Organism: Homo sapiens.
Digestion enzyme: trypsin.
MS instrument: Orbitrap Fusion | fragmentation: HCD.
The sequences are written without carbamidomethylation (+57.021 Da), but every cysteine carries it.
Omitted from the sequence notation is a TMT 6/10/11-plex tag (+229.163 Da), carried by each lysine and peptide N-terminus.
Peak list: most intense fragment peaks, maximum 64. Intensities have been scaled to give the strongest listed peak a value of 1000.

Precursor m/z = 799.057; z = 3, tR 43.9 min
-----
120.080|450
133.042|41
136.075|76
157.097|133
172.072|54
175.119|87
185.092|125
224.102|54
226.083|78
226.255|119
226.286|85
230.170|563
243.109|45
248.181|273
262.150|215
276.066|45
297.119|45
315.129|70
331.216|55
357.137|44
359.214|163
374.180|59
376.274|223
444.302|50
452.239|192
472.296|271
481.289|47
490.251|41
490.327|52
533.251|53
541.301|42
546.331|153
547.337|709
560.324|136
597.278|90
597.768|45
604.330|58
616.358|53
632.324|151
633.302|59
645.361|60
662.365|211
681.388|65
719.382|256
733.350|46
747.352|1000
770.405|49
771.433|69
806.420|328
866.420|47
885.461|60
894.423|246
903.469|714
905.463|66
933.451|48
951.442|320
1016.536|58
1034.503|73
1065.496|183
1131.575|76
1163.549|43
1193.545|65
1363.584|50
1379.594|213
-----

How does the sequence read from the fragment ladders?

With a charge of 3+, the precursor at m/z 799.057 amounts to 2394.149 Da as a neutral molecule.

Series: y; read from: C-terminus; start: water plus a proton (19.018):
y1 376.274: +357.256 = K(+229.16)
y2 490.327: +114.053 = N
y3 547.337: +57.010 = G
y4 662.365: +115.028 = possibly D
y5 719.382: +57.017 = G
y6 806.420: +87.038 = S
y7 903.469: +97.049 = P
y9 1131.575: +228.106 = maybe D + L/I, or E + V, or M + P; order not shown
Mass difference, last y ion to MH+: 1263.58 = an unresolved gap

Stepping through the b ions from the N-terminus, beginning from a proton (1.007):
b1 359.214: +358.207 = E with the terminal +229.16
b2 472.296: +113.082 = L/I
b3 632.324: +160.028 = C(+57.02)
b4 747.352: +115.028 = D
b5 894.423: +147.071 = F
b6 951.442: +57.019 = G
b7 1065.496: +114.054 = N
b8 1193.545: +128.049 = Q
b10 1379.594: +186.049 = maybe A + D, or E + G; order not shown

Given the precursor mass, the b ion at 1193.545 and the y ion at 1131.575 break bonds that are 71.04 apart: A
Given the precursor mass, the b ion at 1379.594 and the y ion at 1131.575 break bonds that are 115.01 apart: D
Given the precursor mass, the b ion at 1379.594 and the y ion at 903.469 break bonds that are 113.10 apart: L/I

Partial sequence: ELCDFGNQADLPSG<gap 115.028>GNK. Leu and Ile weigh the same, so both are written L.

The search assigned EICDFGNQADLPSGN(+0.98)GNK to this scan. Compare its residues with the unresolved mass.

115.028: N(+0.98), 115.027 by calculation
Calculated mass 2394.153 Da; observed 2394.149 Da.

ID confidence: 99%
Fragment ions:
376.274  y1
490.327  y2
547.337  y3
662.365  y4
719.382  y5
806.420  y6
903.469  y7
452.239  y7^2
1131.575  y9
359.214  b1
472.296  b2
632.324  b3
747.352  b4
894.423  b5
951.442  b6
1065.496  b7
1193.545  b8
1379.594  b10
885.461  y7-H2O
331.216  a1
444.302  a2
604.330  a3
866.420  a5
157.097  int. PS-CO
172.072  int. GN
185.092  int. PS
243.109  int. NQ
276.066  int. CD
315.129  int. QAD
357.137  int. PSGN(+0.98)
120.080  imm F
133.042  imm C(cam)
230.170  intact tag